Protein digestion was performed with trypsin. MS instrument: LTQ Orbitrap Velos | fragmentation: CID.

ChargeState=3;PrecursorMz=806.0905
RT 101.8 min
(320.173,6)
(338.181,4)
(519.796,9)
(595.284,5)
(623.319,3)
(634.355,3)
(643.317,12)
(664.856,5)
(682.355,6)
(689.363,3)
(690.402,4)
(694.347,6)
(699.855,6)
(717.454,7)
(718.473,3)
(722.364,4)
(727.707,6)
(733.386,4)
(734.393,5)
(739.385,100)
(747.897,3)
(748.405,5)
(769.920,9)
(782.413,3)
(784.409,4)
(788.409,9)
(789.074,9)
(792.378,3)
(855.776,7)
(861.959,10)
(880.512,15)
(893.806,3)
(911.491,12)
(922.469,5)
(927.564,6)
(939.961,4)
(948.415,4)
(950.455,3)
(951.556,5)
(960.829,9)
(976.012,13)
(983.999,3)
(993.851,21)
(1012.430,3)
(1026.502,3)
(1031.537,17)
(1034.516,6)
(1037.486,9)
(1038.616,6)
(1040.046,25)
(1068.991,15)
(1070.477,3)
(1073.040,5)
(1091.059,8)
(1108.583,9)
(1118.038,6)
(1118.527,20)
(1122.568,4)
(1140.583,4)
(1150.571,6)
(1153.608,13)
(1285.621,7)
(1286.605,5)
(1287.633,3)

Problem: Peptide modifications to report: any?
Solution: Modifications to report: none.

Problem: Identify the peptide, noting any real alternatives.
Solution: SIHQEVLDDLLDSAYSEIIKK (confidence 0.99)

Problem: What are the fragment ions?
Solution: 717.454 -> y6+, 880.512 -> y7+, 951.556 -> y8+, 519.796 -> y9++, 1153.608 -> y10+, 690.402 -> y12++, 747.897 -> y13++, 861.959 -> y15++, 911.491 -> y16++, 976.012 -> y17++, 1040.046 -> y18++, 1108.583 -> y19++, 338.181 -> b3+, 595.284 -> b5+, 694.347 -> b6+, 922.469 -> b8+, 1037.486 -> b9+, 1150.571 -> b10+, 739.385 -> y13-NH3++, 1031.537 -> y18-NH3++, 320.173 -> b3-H2O+, 623.319 -> b11-H2O++, 748.405 -> y13++ 13C

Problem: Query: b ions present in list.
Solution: b3, b5, b6, b8, b9 and b10.

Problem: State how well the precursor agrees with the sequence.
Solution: Referenced to the computed m/z of 806.0917, the error is -1.5 ppm.

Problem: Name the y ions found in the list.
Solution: y6, y7, y8, y9, y10, y12, y13, y15, y16, y17, y18 and y19.